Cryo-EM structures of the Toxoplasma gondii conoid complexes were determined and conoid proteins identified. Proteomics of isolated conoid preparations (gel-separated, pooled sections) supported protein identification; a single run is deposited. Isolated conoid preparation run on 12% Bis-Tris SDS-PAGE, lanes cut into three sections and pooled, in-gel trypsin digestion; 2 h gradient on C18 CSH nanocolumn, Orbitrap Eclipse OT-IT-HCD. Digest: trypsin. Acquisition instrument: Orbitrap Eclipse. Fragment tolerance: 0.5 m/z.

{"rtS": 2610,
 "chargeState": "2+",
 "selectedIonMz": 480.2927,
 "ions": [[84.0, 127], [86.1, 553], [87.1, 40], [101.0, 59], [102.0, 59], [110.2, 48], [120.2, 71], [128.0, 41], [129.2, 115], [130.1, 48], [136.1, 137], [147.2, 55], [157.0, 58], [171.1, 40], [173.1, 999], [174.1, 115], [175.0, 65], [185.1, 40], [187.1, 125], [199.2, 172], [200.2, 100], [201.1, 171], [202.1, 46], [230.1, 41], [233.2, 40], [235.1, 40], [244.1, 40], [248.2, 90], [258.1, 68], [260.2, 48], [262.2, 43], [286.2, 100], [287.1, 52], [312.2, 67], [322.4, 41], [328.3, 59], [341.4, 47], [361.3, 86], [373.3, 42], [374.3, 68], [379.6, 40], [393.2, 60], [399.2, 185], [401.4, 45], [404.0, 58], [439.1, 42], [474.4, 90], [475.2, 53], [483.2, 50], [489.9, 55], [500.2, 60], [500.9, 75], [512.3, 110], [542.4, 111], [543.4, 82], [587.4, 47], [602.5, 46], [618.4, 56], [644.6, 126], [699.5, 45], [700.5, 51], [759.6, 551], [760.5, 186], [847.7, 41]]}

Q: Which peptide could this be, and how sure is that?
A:
1. TVDGIILTK - 99%

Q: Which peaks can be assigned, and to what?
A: 147.2 -> y1 | 248.2 -> y2 | 361.3 -> y3 | 474.4 -> y4 | 587.4 -> y5 | 644.6 -> y6 | 759.6 -> y7 | 201.1 -> b2 | 373.3 -> b4 | 129.2 -> y1-H2O | 173.1 -> a2 | 86.1 -> imm L/I | 760.5 -> y7 M+1

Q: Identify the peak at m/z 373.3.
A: The signal at m/z 373.3 is annotated b4: the first 4 residues (TVDG), charge 1+.

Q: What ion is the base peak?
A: The signal at m/z 173.1 is annotated a2: the first 2 residues (TV), charge 1+, minus CO.

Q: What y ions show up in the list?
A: y1, y2, y3, y4, y5, y6 and y7.